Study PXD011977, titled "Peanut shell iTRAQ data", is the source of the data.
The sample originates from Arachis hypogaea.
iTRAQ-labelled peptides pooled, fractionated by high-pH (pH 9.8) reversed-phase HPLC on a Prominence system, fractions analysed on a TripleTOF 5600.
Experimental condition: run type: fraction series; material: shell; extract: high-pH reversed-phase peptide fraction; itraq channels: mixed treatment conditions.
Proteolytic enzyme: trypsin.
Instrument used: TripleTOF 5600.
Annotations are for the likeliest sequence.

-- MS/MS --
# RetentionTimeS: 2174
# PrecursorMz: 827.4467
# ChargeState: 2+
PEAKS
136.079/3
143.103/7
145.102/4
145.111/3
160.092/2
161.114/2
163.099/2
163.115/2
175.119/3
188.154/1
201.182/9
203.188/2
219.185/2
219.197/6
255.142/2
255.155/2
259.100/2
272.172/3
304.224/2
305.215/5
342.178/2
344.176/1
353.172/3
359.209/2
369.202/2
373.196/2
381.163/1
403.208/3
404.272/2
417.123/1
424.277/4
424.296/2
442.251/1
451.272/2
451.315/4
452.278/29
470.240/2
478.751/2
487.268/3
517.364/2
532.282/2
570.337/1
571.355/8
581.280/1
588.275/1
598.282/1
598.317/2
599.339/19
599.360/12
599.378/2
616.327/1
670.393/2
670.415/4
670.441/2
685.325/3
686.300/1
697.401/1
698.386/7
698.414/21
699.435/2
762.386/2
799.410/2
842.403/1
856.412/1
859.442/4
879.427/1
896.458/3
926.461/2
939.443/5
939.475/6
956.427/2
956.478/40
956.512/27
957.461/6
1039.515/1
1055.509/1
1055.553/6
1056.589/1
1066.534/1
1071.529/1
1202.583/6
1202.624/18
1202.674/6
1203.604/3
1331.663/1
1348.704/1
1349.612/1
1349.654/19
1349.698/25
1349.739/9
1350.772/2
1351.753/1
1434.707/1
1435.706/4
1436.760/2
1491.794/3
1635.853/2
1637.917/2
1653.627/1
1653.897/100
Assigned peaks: 175.12 is y1 | 255.14 is y2-NH3 | 272.17 is y2 | 342.18 is y3-NH3 | 359.21 is y3 | 452.28 is b1 | 470.24 is y4-NH3 | 478.75 is y8 2+ | 487.27 is y4 | 571.36 is a2 | 588.28 is int PFQQS | 599.34 is b2 | 670.42 is a3 | 685.33 is int PPFQQS | 698.41 is b3 | 762.39 is y6 | 842.40 is y7-NH3 | 859.44 is y7 | 939.48 is y8-NH3 | 956.48 is y8 | 1055.55 is y9 | 1202.62 is y10 | 1653.90 is precursor
Peptide candidates:
#1 (+304.21)-FFVPPFQQSPR (confidence 0.99)
PTMs: an iTRAQ 8-plex tag on the N-terminus | Elemental formula: C73[13C]7H116N19[15N]O18 | Precursor mass error: -11.7 ppm | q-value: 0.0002 | Order not fixed by the main ion series: F6-Q7